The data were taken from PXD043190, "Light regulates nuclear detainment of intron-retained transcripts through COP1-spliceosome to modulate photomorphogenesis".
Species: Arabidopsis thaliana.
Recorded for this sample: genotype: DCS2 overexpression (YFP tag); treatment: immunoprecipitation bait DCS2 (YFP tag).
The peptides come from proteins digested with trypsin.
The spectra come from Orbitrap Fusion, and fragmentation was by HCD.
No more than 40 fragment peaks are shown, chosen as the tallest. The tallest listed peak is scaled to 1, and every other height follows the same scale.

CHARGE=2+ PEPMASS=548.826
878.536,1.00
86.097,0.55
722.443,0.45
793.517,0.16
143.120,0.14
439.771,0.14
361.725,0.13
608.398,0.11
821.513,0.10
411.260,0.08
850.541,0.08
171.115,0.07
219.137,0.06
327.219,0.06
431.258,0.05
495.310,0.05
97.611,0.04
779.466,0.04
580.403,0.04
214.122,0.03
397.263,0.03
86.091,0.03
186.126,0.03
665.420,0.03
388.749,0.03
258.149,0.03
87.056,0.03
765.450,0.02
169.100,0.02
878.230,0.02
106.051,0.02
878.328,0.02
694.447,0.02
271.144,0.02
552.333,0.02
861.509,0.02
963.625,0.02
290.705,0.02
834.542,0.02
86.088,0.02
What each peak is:
86.097: imm L/I
87.056: imm N
106.051: y1
143.120: a2
169.100: int PA
171.115: b2
186.126: int NV-CO
214.122: int NV
219.137: y2
258.149: y3-H2O
271.144: int NVG
327.219: b3
361.725: b7^2
411.260: b8^2
431.258: b9-NH3^2
439.771: b9^2
495.310: b5
580.403: a6
608.398: b6
694.447: a7
722.443: b7
793.517: a8
821.513: b8
850.541: a9
861.509: b9-NH3
878.536: b9
Peptide candidates:
  GIRPAINVGLS | uncertain, 50%
  GIRPAINVGIS | uncertain, 50%
Measured neutral mass: 1095.637 Da